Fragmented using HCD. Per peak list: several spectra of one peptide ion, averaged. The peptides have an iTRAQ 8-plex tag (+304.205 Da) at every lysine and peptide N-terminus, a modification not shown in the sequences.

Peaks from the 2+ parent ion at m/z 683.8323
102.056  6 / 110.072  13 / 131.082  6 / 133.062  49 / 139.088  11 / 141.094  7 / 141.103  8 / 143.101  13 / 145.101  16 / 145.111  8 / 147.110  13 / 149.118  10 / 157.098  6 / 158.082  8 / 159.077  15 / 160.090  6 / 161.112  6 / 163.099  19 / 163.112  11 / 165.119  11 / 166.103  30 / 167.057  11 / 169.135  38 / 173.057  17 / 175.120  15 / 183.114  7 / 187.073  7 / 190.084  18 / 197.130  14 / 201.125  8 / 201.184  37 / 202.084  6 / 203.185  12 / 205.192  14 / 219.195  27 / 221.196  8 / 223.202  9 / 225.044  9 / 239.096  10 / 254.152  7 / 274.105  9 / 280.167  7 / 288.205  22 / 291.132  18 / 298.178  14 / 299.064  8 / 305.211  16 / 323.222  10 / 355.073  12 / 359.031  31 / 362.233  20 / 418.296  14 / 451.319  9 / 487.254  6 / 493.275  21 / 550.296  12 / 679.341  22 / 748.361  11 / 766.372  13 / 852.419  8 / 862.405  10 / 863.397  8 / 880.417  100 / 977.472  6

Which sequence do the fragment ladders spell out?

Precursor at m/z 683.8323 and 2+, hence neutral mass 1365.650 Da.

Reading the y ions from the C-terminus, with water plus a proton (19.018) as the start:
y1 133.062: +114.044 = N
y2 190.084: +57.022 = G
y3 291.132: +101.048 = T
y5 487.254: +196.122 = a gap, perhaps P + V
Step from the last y ion to MH+: 879.40 = a stretch of undetermined residues

b series from the N-terminal end, starting value H+ (1.007):
b1 362.233: +361.226 = G with the terminal +304.21
b2 493.275: +131.042 = M
b3 550.296: +57.021 = G
b4 679.341: +129.045 = E
b5 766.372: +87.031 = S
b6 880.417: +114.045 = N
b7 977.472: +97.055 = P

Given the precursor mass, the b ion at 977.472 and the y ion at 291.132 break bonds that are 99.06 apart: V

Answer: the peptide is GMGESNPVTGN, with calculated mass 1365.650 Da.

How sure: secure, 99%
Ion assignments: immonium E = 102.056 | y1 = 133.062 | y2-NH3 = 173.057 | y2 = 190.084 | y3-NH3 = 274.105 | internal PVT-H2O = 280.167 | y3 = 291.132 | internal PVT = 298.178 | cleaved tag = 305.211 | b1 = 362.233 | y5 = 487.254 | b2 = 493.275 | b3 = 550.296 | b4 = 679.341 | b5-H2O = 748.361 | b5 = 766.372 | a6 = 852.419 | b6-H2O = 862.405 | b6-NH3 = 863.397 | b6 = 880.417 | b7 = 977.472